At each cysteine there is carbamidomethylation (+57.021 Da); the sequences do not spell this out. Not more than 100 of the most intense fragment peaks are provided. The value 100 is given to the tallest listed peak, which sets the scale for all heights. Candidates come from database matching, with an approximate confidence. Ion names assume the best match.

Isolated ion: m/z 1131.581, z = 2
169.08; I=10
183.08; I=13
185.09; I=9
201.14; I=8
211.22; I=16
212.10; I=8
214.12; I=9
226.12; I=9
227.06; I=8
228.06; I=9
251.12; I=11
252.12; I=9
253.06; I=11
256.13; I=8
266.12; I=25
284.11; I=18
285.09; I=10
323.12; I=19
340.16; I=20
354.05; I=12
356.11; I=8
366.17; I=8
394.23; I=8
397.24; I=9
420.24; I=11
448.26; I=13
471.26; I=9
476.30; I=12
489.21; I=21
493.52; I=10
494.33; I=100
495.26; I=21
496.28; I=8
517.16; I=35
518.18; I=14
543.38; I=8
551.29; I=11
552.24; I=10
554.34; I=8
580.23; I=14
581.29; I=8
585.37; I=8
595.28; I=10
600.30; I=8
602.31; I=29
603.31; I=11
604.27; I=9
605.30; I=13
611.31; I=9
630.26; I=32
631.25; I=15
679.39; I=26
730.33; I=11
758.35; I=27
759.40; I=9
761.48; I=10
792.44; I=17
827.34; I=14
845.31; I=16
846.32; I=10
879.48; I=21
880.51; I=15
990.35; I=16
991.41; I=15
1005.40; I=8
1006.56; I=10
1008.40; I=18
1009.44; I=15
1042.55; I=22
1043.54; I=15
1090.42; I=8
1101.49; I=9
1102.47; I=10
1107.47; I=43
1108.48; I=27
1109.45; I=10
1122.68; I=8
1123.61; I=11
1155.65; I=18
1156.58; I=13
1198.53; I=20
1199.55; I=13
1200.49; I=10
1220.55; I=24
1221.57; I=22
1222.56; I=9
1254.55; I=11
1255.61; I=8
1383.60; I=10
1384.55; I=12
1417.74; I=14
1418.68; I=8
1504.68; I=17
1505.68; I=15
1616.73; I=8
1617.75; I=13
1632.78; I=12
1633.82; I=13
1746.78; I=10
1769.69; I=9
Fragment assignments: y2-H2O+ at 266.12; y2+ at 284.11; y3+ at 397.24; y4-H2O+ at 476.30; a4+ at 489.21; y4+ at 494.33; y4+ isotope at 495.26; b4+ at 517.16; b4+ isotope at 518.18; a5+ at 602.31; y5-NH3+ at 605.30; b5+ at 630.26; b5+ isotope at 631.25; y6+ at 679.39; a6+ at 730.33; b6+ at 758.35; b6+ isotope at 759.40; y7+ at 792.44; b7-H2O+ at 827.34; b7+ at 845.31; b7+ isotope at 846.32; y8+ at 879.48; b8+ at 1008.40; y9+ at 1042.55; y9+ isotope at 1043.54; b9-NH3+ at 1090.42; b9+ at 1107.47; b9+ isotope at 1108.48; p-H2O++ at 1122.68; y10+ at 1155.65; y10+ isotope at 1156.58; b10+ at 1220.55; b10+ isotope at 1221.57; y11+ at 1254.55; y11+ isotope at 1255.61; b11+ at 1383.60; y12+ at 1417.74; y12+ isotope at 1418.68; y13+ at 1504.68; y13+ isotope at 1505.68; y14+ at 1632.78; y14+ isotope at 1633.82
Proposed peptide: YTDHLQSYVIYSLGQPLEK(+8) (confidence 99%)
Modifications: a heavy SILAC label on K19
Formula: C98[13C]6H156N22[15N]2O32
Theoretical neutral mass: 2261.1459 Da
Explained intensity: 57%

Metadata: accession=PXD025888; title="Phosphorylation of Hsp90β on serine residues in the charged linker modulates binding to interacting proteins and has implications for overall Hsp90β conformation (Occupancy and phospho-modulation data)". The sample was prepared from Homo sapiens. The peptides were measured on Orbitrap Fusion. The fragment scans are low resolution (about ±0.5 m/z).